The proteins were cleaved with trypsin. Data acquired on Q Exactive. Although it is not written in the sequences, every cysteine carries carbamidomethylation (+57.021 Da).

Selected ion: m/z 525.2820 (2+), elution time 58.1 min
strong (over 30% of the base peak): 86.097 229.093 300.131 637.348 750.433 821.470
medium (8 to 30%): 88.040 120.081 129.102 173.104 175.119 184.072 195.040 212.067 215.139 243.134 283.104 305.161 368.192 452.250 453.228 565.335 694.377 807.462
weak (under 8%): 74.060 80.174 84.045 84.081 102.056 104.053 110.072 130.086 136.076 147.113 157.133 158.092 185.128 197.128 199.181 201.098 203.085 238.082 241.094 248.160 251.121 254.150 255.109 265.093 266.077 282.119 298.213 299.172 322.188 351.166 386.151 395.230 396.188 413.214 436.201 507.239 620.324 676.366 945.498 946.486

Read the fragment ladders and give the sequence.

Precursor m/z 525.2820 at 2+ works out to 1048.549 Da neutral mass.

y series, C-terminal residue first, counted from water plus a proton (19.018):
y1 175.119: +156.101 = R
y2 322.188: +147.069 = F
y3 453.228: +131.040 = M
y5 637.348: +184.120 = tentatively A + L/I, order unknown
y6 750.433: +113.085 = L/I
y7 821.470: +71.037 = A
Taking the last y ion from MH+ leaves 228.09 = tentatively M + P, or N + N, order unknown

Starting from a proton (1.007), the b series reads from the N-terminus:
b2 229.093: +228.086 = tentatively M + P, or N + N, order unknown
b3 300.131: +71.038 = A
b4 413.214: +113.083 = L/I

These singly charged ions give only part of the sequence: <gap 228.086>AL<gap 184.120>MFR. I and L are not distinguished.

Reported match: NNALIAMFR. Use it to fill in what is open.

- NN: calculated 228.086, observed 228.086
- IA: calculated 184.121, observed 184.120
Peptide mass: 1048.549 Da (calculated).

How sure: high
What each peak is: imm. L/I at 86.097; imm. M at 104.053; imm. F at 120.081; internal-AL-CO at 157.133; y1-NH3+ at 158.092; y1+ at 175.119; internal-AL at 185.128; a2+ at 201.098; internal-AM at 203.085; b2-NH3+ at 212.067; b2+ at 229.093; b3-H2O+ at 282.119; b3-NH3+ at 283.104; internal-ALI at 298.213; internal-NAL at 299.172; b3+ at 300.131; y2-NH3+ at 305.161; y2+ at 322.188; b4-NH3+ at 396.188; b4+ at 413.214; y3-NH3+ at 436.201; y3+ at 453.228; y4-NH3+ at 507.239; y5-NH3+ at 620.324; y5+ at 637.348; y6+ at 750.433; y7+ at 821.470
Probably co-isolated: ELLELGFTK/2 at m/z 525.30, with y1+ at 147.113; b2+ at 243.134; y2+ at 248.160; y3+ at 395.230; y4+ at 452.250; y5+ at 565.335; y6+ at 694.377; y7+ at 807.462